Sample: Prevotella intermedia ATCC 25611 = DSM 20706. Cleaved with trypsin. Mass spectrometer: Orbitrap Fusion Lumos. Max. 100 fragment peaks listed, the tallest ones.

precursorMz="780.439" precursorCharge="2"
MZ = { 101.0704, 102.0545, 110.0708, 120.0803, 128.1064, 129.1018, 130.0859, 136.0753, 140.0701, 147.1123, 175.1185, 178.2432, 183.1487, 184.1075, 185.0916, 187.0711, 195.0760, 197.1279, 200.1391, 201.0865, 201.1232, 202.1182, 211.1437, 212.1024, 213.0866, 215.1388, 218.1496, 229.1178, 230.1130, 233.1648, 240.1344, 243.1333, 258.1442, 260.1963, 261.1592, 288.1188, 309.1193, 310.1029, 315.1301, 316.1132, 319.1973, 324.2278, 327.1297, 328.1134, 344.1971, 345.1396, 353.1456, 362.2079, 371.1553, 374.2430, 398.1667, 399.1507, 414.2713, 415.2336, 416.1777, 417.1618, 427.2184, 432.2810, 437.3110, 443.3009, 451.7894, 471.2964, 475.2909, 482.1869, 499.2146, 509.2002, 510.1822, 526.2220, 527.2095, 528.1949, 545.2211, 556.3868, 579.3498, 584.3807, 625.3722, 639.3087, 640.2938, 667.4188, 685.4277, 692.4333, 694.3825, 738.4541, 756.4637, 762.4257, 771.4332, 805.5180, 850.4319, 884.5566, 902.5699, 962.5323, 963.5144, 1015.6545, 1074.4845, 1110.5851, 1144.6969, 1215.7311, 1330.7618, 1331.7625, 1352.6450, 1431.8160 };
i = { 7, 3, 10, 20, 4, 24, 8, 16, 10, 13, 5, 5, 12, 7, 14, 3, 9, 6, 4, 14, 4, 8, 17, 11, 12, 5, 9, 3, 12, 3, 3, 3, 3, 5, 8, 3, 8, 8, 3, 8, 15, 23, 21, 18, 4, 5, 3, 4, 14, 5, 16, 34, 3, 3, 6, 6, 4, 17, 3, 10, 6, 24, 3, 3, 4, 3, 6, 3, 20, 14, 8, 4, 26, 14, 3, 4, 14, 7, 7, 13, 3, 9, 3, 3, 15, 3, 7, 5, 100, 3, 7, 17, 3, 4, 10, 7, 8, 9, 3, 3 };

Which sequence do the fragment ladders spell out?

The precursor sits at m/z 780.439 with charge 2+, so the neutral mass is 1558.863 Da.

The y ladder begins at 19.018 (water plus a proton) and is read from the C-terminus:
y1 147.1123: +128.0945 = K
y2 218.1496: +71.0373 = A
y3 319.1973: +101.0477 = T
y4 432.2810: +113.0837 = L/I
y5 579.3498: +147.0688 = F
y6 692.4333: +113.0835 = L/I
y7 805.5180: +113.0847 = L/I
y8 902.5699: +97.0519 = P
y9 1015.6545: +113.0846 = L/I
y10 1144.6969: +129.0424 = E
y11 1215.7311: +71.0342 = A
y12 1330.7618: +115.0307 = maybe D
y13 1431.8160: +101.0542 = T
Subtracting the last y ion from MH+: 128.05 = Q

Beginning at a proton (1.007), read the b ions from the N-terminus:
b2 230.1130: +229.1057 = a gap, perhaps Q + T
b3 345.1396: +115.0266 = maybe D
b4 416.1777: +71.0381 = A
b5 545.2211: +129.0434 = E

Reading, N- to C-terminus: QT<115.0266>AELPLLFLTAK (unresolved stretches are given as masses). Read L as L or I.

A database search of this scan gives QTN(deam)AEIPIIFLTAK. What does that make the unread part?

Gap 115.0266 -> N(deam) (115.027)
The peptide's calculated mass is 1558.861 Da.

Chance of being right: 99%
Identified fragments: y(1) (147.1123); y(2) (218.1496); y(3) (319.1973); y(4) (432.2810); y(5) (579.3498); y(6) (692.4333); y(7) (805.5180); y(8) (902.5699); y(8)++ (451.7894); y(9) (1015.6545); y(10) (1144.6969); y(11) (1215.7311); y(12) (1330.7618); y(13) (1431.8160); b(2) (230.1130); b(3) (345.1396); b(4) (416.1777); b(5) (545.2211); y(1)-H2O (129.1018); y(1)-NH3 (130.0859); y(2)-H2O (200.1391); y(2)-NH3 (201.1232); y(4)-H2O (414.2713); y(8)-H2O (884.5566); b(2)-H2O (212.1024); b(2)-NH3 (213.0866); b(3)-H2O (327.1297); b(3)-NH3 (328.1134); b(4)-H2O (398.1667); b(4)-NH3 (399.1507); b(5)-H2O (527.2095); b(5)-NH3 (528.1949); b(6)-H2O (640.2938); b(8)-H2O (850.4319); b(9)-H2O (963.5144); b(10)-H2O (1110.5851); a(1) (101.0704); a(2) (202.1182); precursor-H2O++ (771.4332); int(IP-CO) (183.1487); int(N(deam)A) (187.0711); int(LT-H2O) (197.1279); int(AE) (201.0865); int(IP) (211.1437); int(LT) (215.1388); int(IF-CO) (233.1648); int(EI) (243.1333); int(IF) (261.1592); int(TN(deam)A) (288.1188); int(N(deam)AE) (316.1132); int(IPI) (324.2278); int(FLT-H2O) (344.1971); int(FLT) (362.2079); int(IIF) (374.2430); int(TN(deam)AE) (417.1618); int(IPII) (437.3110); int(PIIF) (471.2964); int(IFLT) (475.2909); int(PIIFL) (584.3807); int(PIIFLT) (685.4277); immonium E (102.0545); immonium F (120.0803); y(12) iso1 (1331.7625)